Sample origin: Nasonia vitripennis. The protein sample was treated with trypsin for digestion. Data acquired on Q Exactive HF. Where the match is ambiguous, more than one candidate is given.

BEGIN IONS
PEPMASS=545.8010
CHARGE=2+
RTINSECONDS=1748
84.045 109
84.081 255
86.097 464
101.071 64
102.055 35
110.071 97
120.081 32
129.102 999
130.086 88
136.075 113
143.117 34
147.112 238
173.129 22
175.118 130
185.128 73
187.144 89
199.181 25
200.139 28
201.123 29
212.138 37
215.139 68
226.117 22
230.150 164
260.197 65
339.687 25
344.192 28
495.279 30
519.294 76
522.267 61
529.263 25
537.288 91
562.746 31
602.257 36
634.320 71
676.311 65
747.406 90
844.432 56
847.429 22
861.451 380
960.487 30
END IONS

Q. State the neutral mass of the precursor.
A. 1089.587 Da, the result of (m/z minus 1.00728) times 2.

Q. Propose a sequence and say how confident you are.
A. TKNLDQMLK
P(correct): 99%
Close rivals: none found

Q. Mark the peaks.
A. y1-H2O+ (129.10), imm L/I (86.10), y7+ (861.45), imm K-NH3 (84.08), y1+ (147.11), b2+ (230.15), imm Q-NH3 (84.05), prec-NH3++ (537.29), y6+ (747.41), y1-NH3+ (130.09), y4+ (519.29), y5+ (634.32), y2+ (260.20), imm Q (101.07), y7-NH3+ (844.43), b2-H2O+ (212.14), y8++ (495.28), b3+ (344.19)